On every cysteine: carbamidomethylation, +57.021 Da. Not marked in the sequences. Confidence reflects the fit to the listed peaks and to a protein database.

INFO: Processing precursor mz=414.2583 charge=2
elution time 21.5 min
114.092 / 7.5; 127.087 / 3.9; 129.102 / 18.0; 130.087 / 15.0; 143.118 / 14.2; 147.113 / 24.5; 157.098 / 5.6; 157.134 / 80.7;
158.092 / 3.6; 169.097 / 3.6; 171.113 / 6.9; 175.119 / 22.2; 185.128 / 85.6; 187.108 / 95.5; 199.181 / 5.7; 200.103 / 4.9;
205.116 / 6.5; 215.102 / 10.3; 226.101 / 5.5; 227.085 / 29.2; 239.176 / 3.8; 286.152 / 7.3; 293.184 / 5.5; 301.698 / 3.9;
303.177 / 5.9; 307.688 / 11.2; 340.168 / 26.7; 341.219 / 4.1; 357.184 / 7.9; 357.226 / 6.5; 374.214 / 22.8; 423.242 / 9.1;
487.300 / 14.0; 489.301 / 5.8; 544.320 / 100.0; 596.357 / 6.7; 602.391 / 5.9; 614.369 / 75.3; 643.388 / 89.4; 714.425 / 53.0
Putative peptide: IAVGIAQR (confidence 99%)
Modified residues: none
Calculated monoisotopic mass: 826.5025 Da
Backbone bonds with an ion: 7 of 7
Neutral mass: 826.502 Da
Specificity: one end was not made by the enzyme
Identified fragments:
129.102 int(VG-CO)
143.118 int(AV-CO)
157.098 int(VG)
157.134 a2
158.092 y1-NH3
171.113 int(AV)
175.119 y1
185.128 b2
200.103 int(AQ)
286.152 y2-NH3
303.177 y2
341.219 b4
357.184 y3-NH3
374.214 y3
487.300 y4
544.320 y5
643.388 y6
714.425 y7

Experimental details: The proteins were cleaved with trypsin. The measurements used Q Exactive HF as the mass spectrometer and HCD for fragmentation.